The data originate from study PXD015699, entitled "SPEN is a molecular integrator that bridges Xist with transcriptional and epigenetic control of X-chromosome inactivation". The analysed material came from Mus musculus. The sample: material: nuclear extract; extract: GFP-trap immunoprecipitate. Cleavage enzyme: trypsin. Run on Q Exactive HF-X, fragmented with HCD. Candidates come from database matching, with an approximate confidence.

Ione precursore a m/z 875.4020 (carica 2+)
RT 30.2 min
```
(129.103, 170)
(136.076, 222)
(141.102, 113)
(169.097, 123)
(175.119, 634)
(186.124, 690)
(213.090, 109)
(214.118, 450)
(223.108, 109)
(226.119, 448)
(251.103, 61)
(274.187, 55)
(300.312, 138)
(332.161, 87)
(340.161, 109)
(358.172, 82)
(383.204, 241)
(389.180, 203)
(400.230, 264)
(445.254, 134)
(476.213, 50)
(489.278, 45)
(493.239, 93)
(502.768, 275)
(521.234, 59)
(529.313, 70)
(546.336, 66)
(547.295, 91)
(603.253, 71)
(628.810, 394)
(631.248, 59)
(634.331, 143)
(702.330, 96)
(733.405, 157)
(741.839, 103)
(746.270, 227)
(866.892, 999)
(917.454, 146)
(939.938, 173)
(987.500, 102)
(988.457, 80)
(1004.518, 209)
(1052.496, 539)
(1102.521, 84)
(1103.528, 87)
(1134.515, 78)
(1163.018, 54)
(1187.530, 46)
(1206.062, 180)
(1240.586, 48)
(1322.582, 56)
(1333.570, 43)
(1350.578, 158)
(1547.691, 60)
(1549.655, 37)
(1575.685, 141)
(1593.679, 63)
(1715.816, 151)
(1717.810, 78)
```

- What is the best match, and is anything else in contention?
  1. SYNEHDDRVSFPQR (confident)

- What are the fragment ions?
  175.119 (y1) | 400.230 (y3) | 547.295 (y4) | 634.331 (y5) | 733.405 (y6) | 445.254 (y7^2+) | 502.768 (y8^2+) | 628.810 (y10^2+) | 251.103 (b2) | 631.248 (b5) | 746.270 (b6) | 1350.578 (b11) | 1575.685 (b13) | 383.204 (y3-17) | 987.500 (y8-17) | 1102.521 (y9-17) | 741.839 (y12-17^2+) | 223.108 (a2) | 603.253 (a5) | 1322.582 (a11) | 1547.691 (a13) | 866.892 (parent-17^2+) | 226.119 (PQ internal) | 332.161 (SFP internal) | 136.076 (immonium Y) | 1103.528 (y9-17 iso1)

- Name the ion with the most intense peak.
  Ion: parent-17^2+. m/z: 866.892. Corresponds to the whole peptide after loss of ammonia.

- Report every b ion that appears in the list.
  b2, b5, b6, b11 and b13.